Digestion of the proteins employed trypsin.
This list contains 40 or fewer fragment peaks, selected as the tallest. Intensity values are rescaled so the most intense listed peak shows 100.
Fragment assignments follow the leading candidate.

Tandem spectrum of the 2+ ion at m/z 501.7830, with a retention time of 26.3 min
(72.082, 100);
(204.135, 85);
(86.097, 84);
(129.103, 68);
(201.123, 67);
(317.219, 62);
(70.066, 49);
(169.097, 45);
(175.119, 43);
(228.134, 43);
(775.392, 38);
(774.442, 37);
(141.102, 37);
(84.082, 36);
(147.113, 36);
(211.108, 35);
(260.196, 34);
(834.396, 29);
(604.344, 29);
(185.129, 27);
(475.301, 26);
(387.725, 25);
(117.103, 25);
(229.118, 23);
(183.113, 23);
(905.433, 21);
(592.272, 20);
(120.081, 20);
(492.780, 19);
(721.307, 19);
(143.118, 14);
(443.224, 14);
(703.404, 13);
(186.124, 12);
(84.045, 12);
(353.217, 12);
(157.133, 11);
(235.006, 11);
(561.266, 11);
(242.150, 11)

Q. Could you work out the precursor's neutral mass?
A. 1001.551 Da, from (m/z − 1.00728) × 2.

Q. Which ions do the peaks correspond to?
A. Imm-V 72.082; Imm-E-H2O 84.045; Imm-K-NH3 84.082; y1-H2O 129.103; y1 147.113; a2 201.123; b2-H2O 211.108; b2 229.118; y7^2 387.725; y4 475.301; precursor-H2O^2 492.780; y5 604.344; y6 703.404; y7 774.442

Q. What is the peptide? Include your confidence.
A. EVAVETARK, 0.99